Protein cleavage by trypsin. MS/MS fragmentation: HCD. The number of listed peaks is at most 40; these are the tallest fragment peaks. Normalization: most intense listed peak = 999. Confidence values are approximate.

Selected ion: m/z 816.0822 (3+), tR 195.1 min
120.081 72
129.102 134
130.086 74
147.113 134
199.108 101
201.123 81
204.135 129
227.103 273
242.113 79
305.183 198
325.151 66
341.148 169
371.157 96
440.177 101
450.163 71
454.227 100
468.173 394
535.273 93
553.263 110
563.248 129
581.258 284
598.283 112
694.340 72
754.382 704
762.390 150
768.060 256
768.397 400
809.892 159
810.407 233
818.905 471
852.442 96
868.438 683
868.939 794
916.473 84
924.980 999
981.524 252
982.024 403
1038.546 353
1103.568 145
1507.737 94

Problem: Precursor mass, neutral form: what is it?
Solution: It is 2445.225 Da, since (m/z − 1.00728) × 3 gives that value.

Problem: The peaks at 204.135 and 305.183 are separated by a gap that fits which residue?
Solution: The peaks are 101.048 apart, matching threonine (T) with residue mass 101.048.

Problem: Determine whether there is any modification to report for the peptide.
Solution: No reportable modification.

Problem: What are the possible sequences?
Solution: SGPENLLVEPWTRDGFLTETGK
Match confidence: confident
Other contenders: none in contention

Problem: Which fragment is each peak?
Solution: 120.08 -> Imm-F, 129.10 -> y1-18, 130.09 -> y1-17, 147.11 -> y1, 199.11 -> int. PE-28, 204.14 -> y2, 227.10 -> int. PE, 242.11 -> b3, 305.18 -> y3, 341.15 -> int. PEN, 371.16 -> b4, 454.23 -> int. PENL, 468.17 -> b5-17, 535.27 -> y5, 581.26 -> b6-17, 598.28 -> b6, 694.34 -> b7-17, 754.38 -> y13(2+), 768.06 -> y20(3+), 768.40 -> y20(3+) iso1, 809.89 -> y14-18(2+), 810.41 -> prec-17(3+), 818.91 -> y14(2+), 852.44 -> y8, 868.44 -> y15(2+), 868.94 -> y15(2+) iso1, 916.47 -> y16-17(2+), 924.98 -> y16(2+), 981.52 -> y17(2+), 982.02 -> y17(2+) iso1, 1038.55 -> y18(2+)